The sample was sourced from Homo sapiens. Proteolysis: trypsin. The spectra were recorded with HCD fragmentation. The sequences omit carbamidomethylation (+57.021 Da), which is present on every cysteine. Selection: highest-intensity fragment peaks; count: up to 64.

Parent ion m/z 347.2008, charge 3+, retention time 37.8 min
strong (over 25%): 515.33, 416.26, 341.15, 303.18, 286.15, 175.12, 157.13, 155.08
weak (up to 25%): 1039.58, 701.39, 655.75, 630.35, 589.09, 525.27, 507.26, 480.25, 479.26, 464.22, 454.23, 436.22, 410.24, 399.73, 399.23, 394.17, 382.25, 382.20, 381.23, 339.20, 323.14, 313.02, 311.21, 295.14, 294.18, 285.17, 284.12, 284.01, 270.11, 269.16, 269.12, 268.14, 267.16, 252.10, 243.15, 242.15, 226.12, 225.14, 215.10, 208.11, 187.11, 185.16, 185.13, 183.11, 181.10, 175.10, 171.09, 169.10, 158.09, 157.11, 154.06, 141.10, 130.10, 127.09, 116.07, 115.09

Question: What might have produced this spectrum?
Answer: AIGPADVIQR
Confidence: 0.99

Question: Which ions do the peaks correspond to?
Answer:
- internal-GP-CO, 127.09
- internal-PA-CO, 141.10
- internal-GP, 155.08
- y1-H2O, 157.11
- a2, 157.13
- y1-NH3, 158.09
- internal-PA, 169.10
- y1, 175.12
- b2, 185.13
- internal-DV-CO, 187.11
- internal-DV, 215.10
- internal-GPA, 226.12
- b3, 242.15
- internal-PAD, 284.12
- y2-H2O, 285.17
- y2-NH3, 286.15
- y2, 303.18
- a4, 311.21
- b4, 339.20
- internal-GPAD, 341.15
- y3-NH3, 399.23
- y7²⁺, 399.73
- b5, 410.24
- y3, 416.26
- b6-H2O, 507.26
- y4, 515.33
- b6, 525.27
- y5, 630.35
- y6, 701.39
- precursor, 1039.58

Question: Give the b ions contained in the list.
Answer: b2, b3, b4, b5 and b6.

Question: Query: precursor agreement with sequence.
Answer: m/z calculated: 347.2013. Resulting error: -1.6 ppm.

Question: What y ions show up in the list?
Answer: y1, y2, y3, y4, y5, y6 and y7.